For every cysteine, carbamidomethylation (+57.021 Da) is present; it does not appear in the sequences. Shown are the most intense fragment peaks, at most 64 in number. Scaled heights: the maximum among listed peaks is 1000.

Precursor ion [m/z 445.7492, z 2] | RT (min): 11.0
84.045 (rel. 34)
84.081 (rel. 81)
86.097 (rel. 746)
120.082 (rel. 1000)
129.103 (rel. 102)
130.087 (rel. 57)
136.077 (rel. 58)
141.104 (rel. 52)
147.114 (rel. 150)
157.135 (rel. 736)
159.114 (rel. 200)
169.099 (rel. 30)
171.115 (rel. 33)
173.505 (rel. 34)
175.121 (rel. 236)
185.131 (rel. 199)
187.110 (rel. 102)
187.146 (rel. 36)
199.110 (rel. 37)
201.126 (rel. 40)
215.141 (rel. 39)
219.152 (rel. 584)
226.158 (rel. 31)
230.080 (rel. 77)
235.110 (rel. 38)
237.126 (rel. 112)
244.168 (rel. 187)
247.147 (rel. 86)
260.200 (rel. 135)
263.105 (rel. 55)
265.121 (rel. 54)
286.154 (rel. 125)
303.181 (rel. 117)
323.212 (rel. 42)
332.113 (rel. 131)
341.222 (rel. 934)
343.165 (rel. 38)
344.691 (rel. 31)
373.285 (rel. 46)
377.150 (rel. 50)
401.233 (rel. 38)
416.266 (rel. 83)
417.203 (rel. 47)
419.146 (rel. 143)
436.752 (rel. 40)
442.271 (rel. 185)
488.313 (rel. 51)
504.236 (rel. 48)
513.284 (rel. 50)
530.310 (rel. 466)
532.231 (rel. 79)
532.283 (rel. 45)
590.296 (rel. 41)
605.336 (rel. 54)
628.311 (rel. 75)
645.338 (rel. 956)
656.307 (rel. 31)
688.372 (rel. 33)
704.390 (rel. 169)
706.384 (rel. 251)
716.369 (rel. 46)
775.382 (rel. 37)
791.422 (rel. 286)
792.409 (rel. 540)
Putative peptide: VSSEDIIK [99%]
Modifications: none
Theoretical neutral mass: 889.4757 Da
Share of listed intensity explained: 21%
Backbone bonds with an ion: 6 of 7
From protein: Eukaryotic translation initiation factor 2 subunit alpha (SUI2, P20459)
Observed mass: 889.484 Da
Residues whose order the peaks leave open: S3-E4
Peak assignments:
imm L/I: 86.10
y7: 791.42
a2: 159.11
y6: 704.39
y1: 147.11
y2: 260.20
b2: 187.11
y1-H2O: 129.10
imm K-NH3: 84.08
y1-NH3: 130.09
y4: 488.31
y3: 373.29
imm E-H2O: 84.05
b2-H2O: 169.10
Looks chimeric with: ALTYTPPK [z=2] - b2 185.13, y2 244.17, y3 341.22, y4 442.27, y5 605.34, y6 706.38

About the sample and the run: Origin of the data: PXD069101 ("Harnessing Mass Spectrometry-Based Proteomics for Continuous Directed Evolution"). The sample was taken from Saccharomyces cerevisiae. Experimental condition: method: nano C18 LC, Orbitrap Fusion DDA, label-free. Cleavage enzyme: trypsin. Fragmentation was done with HCD.